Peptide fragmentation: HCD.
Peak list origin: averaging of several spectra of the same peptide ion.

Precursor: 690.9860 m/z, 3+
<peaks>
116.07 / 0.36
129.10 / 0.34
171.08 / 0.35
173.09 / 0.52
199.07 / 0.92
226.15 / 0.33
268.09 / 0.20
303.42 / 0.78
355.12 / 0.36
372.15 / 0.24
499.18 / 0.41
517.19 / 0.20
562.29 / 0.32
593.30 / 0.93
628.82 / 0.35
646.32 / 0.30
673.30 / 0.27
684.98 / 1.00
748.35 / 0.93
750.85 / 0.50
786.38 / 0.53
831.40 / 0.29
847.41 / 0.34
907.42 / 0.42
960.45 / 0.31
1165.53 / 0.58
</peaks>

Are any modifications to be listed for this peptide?
Negative.

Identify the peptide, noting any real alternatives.
QENQADEAPKENANSAQAR (0.99)

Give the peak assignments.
[(684.98, "p-H2O+++"), (593.30, "y11++"), (786.38, "y15++"), (750.85, "y14++"), (907.42, "y17++"), (355.12, "b3-NH3+"), (628.82, "y12++"), (226.15, "internal PK"), (960.45, "y9+"), (646.32, "y6+"), (831.40, "y8+"), (372.15, "b3+")]

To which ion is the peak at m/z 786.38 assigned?
What appears at m/z 786.38 is y15++, namely the last 15 residues (ADEAPKENANSAQAR), charge 2+.